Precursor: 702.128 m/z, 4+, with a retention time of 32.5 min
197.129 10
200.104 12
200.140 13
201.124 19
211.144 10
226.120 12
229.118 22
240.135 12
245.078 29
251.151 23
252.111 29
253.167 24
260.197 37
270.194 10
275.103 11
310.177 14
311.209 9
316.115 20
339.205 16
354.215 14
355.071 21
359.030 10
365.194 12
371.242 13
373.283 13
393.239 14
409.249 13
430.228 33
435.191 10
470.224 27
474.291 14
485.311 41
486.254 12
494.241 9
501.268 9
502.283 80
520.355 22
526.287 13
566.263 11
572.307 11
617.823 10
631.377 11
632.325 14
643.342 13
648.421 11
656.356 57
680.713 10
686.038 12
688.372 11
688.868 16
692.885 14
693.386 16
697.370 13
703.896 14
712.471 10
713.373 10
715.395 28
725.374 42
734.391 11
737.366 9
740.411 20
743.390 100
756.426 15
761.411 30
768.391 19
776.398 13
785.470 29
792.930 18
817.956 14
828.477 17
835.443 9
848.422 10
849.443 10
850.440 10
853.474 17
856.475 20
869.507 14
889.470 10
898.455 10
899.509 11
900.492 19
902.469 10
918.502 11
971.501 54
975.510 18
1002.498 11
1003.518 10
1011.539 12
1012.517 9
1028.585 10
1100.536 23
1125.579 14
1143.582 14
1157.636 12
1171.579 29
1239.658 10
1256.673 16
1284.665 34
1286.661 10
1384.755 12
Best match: IRTMPGSLDEALHNLEKDHQFLLK (0.99)
Modifications: none
Chemical formula: C124H201N35O37S
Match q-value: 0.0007
Order taken from the database: I1-R2, P5-G6, H19-Q20, L23-K24
Marked peaks: internal SL = 201.124; internal LD = 229.118; internal DE = 245.078; internal LH = 251.151; internal HN = 252.111; b2-NH3 = 253.167; y2 = 260.197; b2 = 270.194; internal DEA = 316.115; b3-NH3 = 354.215; internal LHN = 365.194; b3 = 371.242; y3 = 373.283; y6²⁺ = 393.239; internal PGSLD = 470.224; a4 = 474.291; b9²⁺ = 486.254; internal HNLE = 494.241; b4 = 502.283; y4 = 520.355; y5-NH3 = 631.377; b6 = 656.356; y17³⁺ = 688.372; y11²⁺ = 692.885; y11²⁺+i = 693.386; a7 = 715.395; b7-H2O = 725.374; b7 = 743.390; y12²⁺ = 761.411; b14²⁺ = 768.391; y6 = 785.470; y13²⁺ = 817.956; a8 = 828.477; b22³⁺ = 849.443; y14²⁺ = 853.474; b8 = 856.475; y7 = 900.492; b9 = 971.501; y16²⁺ = 975.510; b18-NH3²⁺ = 1002.498; y8 = 1028.585; b10 = 1100.536; b20²⁺ = 1143.582; y9 = 1157.636; b11 = 1171.579; a12 = 1256.673; b12 = 1284.665; y11 = 1384.755

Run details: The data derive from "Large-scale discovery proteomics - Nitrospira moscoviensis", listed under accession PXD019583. Sampled organism(s): Nitrospira moscoviensis. Experimental condition: strain: M-1; genome: NZ_CP011801.1; material: cells; medium: NOB mineral salts medium with nitrite; setting: membrane bioreactor, steady state; extract: membrane protein fraction (DDM solubilised). The enzyme used for digestion was trypsin. Acquired on Q Exactive.